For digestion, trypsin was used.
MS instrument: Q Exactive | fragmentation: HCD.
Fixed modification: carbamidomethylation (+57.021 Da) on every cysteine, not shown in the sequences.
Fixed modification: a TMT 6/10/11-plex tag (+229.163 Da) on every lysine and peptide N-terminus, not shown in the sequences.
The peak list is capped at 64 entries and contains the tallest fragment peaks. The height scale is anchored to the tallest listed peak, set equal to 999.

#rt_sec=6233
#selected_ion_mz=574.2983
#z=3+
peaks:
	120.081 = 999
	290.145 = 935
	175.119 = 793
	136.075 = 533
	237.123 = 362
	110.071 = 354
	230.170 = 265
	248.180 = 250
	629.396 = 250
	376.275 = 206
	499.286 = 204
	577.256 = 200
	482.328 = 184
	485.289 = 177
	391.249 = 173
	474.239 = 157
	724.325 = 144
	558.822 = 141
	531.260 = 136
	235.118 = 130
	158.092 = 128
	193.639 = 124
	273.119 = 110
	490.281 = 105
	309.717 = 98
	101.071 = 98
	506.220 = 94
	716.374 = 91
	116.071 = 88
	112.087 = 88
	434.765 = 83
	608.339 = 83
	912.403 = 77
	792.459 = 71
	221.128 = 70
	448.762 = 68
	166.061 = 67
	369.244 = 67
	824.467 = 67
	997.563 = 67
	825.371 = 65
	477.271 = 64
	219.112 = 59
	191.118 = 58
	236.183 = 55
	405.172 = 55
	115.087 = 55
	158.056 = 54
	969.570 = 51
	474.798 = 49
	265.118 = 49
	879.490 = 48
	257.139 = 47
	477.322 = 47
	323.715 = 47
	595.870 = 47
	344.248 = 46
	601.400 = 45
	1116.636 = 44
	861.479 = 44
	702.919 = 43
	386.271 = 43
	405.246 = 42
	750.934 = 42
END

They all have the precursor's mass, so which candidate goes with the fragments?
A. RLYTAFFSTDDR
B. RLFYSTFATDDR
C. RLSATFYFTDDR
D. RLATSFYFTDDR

Pick B, RLFYSTFATDDR. Matched b and y ions by option: 8 for A, 17 for B, 8 for C and 8 for D.

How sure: high, 99%
Assigned peaks: 112.087 is imm. R-NH3, 120.081 is imm. F, 136.075 is imm. Y, 158.092 is y1-NH3, 175.119 is y1, 191.118 is internal-FA-CO, 193.639 is b1²⁺, 219.112 is internal-FA, 230.170 is intact tag, 273.119 is y2-NH3, 290.145 is y2, 323.715 is b3²⁺, 386.271 is b1, 405.172 is y3, 405.246 is b4²⁺, 448.762 is b5²⁺, 482.328 is b2-NH3, 490.281 is b6-H2O²⁺, 499.286 is b6²⁺, 506.220 is y4, 577.256 is y5, 608.339 is b8²⁺, 629.396 is b3-NH3, 716.374 is b10²⁺, 724.325 is y6, 792.459 is b4-NH3, 825.371 is y7, 879.490 is b5-NH3, 912.403 is y8, 969.570 is a6, 997.563 is b6